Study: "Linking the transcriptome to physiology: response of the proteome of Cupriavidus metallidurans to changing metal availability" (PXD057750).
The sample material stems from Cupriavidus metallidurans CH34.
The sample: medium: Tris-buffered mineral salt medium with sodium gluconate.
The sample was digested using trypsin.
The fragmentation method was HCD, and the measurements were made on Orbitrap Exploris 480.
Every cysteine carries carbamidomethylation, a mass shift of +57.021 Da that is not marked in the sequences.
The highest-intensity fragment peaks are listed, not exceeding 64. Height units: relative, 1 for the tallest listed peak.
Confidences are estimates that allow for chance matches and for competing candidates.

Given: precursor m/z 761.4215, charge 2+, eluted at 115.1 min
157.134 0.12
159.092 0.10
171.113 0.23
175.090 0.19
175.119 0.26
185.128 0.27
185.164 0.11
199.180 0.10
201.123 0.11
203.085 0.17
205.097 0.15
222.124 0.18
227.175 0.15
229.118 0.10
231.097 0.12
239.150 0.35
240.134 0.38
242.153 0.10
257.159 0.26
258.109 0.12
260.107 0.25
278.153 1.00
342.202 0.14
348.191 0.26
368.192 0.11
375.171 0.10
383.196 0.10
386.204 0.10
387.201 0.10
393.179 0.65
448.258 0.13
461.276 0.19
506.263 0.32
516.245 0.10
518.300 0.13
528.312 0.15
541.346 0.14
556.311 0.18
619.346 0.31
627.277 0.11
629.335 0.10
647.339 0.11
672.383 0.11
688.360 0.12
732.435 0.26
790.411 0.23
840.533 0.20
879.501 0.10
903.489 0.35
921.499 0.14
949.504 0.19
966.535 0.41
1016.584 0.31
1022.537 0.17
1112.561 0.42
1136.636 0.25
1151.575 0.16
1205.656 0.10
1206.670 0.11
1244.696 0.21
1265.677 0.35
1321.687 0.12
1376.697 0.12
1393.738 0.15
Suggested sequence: KQEGISFLLIDMK (very strong)
Mods: none
Chemical formula: C69H116N16O20S
Theoretical neutral mass: 1520.8273 Da
Matched intensity: 65%
Bond coverage: 11 of 12
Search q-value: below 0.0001
Protein match: Acyl-CoA dehydrogenase (Rmet_0944, Q1LPU6)
Residues: 183-195
Precursor neutral mass: 1520.828 Da
Explained peaks: 278.153 (y2), 393.179 (y3), 966.535 (y8), 240.134 (b2-NH3), 239.150 (b2-H2O), 903.489 (b8), 1265.677 (y11), 506.263 (y4), 619.346 (y5), 1016.584 (b9), 732.435 (y6), 348.191 (int ISF), 257.159 (b2), 1136.636 (y10), 171.113 (int GI), 790.411 (b7), 1244.696 (b11), 949.504 (y8-NH3), 461.276 (int ISFL), 556.311 (b5), 227.175 (int LL), 528.312 (a5), 1393.738 (y12), 342.202 (int LID), 1376.697 (y12-NH3), 258.109 (int QE), 688.360 (b12^2), 201.123 (int IS), 368.192 (b3-H2O), 386.204 (b3), 199.180 (int LL-CO), 879.501 (y7), 375.171 (y3-H2O), 229.118 (int ID), 387.201 (b7-NH3^2)
Apparently also in the isolation window: AMGLETCVTLGMLK/2 at m/z 762.39, with 203.085 (b2), 260.107 (b3), 448.258 (y4), 1022.537 (y9), 1151.575 (y10), 1321.687 (y12)